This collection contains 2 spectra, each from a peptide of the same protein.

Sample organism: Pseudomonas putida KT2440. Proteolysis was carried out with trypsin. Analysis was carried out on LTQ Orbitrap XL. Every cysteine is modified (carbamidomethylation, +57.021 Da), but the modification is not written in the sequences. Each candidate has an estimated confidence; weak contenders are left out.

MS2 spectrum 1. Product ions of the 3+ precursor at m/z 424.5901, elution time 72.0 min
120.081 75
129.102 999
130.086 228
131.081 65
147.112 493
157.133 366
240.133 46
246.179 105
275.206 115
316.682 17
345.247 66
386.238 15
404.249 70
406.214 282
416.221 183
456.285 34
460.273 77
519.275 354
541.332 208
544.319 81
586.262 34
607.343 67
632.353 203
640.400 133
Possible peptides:
#1 ALKVEVLDEKK, 99%
Annotation:
147.112 y1
275.206 y2
404.249 y3
519.275 y4
632.353 y5
316.682 y5 2+
544.319 y9 2+
541.332 b5
640.400 b6
129.102 y1-H2O
130.086 y1-NH3
386.238 y3-H2O
157.133 a2

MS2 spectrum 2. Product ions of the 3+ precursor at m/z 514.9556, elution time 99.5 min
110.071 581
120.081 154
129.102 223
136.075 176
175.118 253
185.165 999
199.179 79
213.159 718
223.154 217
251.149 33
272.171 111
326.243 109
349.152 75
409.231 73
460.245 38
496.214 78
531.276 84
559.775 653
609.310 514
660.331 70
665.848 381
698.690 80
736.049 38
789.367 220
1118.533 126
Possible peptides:
#1 VLLVGSGKEEALGDR, 99%
Annotation:
175.118 y1
460.245 y4
660.331 y6
789.367 y7
1118.533 y11
559.775 y11 2+
609.310 y12 2+
665.848 y13 2+
213.159 b2
326.243 b3
185.165 a2

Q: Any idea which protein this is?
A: Probable cytosol aminopeptidase (pepA, Q88P73).

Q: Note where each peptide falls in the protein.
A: VLLVGSGKEEALGDR (73-87), ALKVEVLDEKK (215-225).

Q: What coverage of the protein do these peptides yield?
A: 5%, that is 26 of 497 residues.